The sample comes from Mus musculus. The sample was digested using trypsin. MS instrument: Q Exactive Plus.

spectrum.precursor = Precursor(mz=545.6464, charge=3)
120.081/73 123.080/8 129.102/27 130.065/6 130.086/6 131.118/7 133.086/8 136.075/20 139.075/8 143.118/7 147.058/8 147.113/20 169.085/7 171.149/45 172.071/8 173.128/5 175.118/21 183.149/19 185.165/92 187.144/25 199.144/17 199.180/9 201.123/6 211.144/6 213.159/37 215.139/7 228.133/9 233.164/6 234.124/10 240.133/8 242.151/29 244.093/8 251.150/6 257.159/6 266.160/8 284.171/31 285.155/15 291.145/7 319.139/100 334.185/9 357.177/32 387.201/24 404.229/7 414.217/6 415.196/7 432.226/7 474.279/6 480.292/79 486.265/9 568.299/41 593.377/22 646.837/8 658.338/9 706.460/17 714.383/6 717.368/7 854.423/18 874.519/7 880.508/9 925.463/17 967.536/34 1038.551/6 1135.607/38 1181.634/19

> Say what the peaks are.
147.11 is y1 +K; 284.17 is y2 +H; 480.29 is y4 +PV; 593.38 is y5 +L; 706.46 is y6 +L; 880.51 is y7 +C(+71.04); 967.54 is y8 +S; 1181.63 is y10 +DV; 213.16 is b2 +VI; 129.10 is y1-H2O; 130.09 is y1-NH3; 266.16 is y2-H2O; 646.84 is y11-NH3++; 185.17 is a2; 334.19 is int(PVH); 357.18 is int(IQD)

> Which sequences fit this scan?
VIIQDVSC(+71.04)LLPVHK, 0.90

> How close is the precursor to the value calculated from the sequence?
Using the theoretical m/z of 545.6481, one obtains an error of -3.2 ppm.

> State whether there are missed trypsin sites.
It has none.

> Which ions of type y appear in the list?
y1, y2, y4, y5, y6, y7, y8 and y10.

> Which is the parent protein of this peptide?
GATOR2 complex protein WDR59 (Wdr59, Q8C0M0), residues 647 to 660.